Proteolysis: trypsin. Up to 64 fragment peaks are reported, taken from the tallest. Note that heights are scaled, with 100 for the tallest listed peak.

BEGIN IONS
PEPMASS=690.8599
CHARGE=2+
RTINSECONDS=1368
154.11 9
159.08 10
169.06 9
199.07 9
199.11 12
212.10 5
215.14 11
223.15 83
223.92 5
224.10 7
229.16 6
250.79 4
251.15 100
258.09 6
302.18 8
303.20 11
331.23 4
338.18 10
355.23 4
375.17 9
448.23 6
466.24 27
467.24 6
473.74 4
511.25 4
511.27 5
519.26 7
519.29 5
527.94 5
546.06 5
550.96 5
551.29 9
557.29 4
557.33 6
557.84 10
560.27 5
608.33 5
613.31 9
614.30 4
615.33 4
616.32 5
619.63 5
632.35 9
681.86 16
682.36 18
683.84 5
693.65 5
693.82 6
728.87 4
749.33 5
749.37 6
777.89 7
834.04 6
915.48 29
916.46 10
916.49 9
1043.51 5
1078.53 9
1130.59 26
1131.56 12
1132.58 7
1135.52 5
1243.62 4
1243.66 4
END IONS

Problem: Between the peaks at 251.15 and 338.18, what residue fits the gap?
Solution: That is a gap of 87.03, so it matches serine (S) (residue mass 87.03).

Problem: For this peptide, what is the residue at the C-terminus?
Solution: That is lysine (K).

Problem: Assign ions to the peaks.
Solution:
y3 +GVK 303.20
y6 +ITD 632.35
y9 +PAD 915.48
y11 +SQ 1130.59
y12 +L 1243.66
b2 +HL 251.15
b3 +S 338.18
b4 +Q 466.24
b7 +PAD 749.37
b10 +ITD 1078.53
b11 +G 1135.52
y2-NH3 229.16
y6-NH3 615.33
b4-H2O 448.23
b6-H2O 616.32
b9-NH3^2+ 473.74
a2 223.15
p-H2O^2+ 681.86
p-NH3^2+ 682.36

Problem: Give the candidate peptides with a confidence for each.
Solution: HLSQPADITDGVK (prob. 0.99)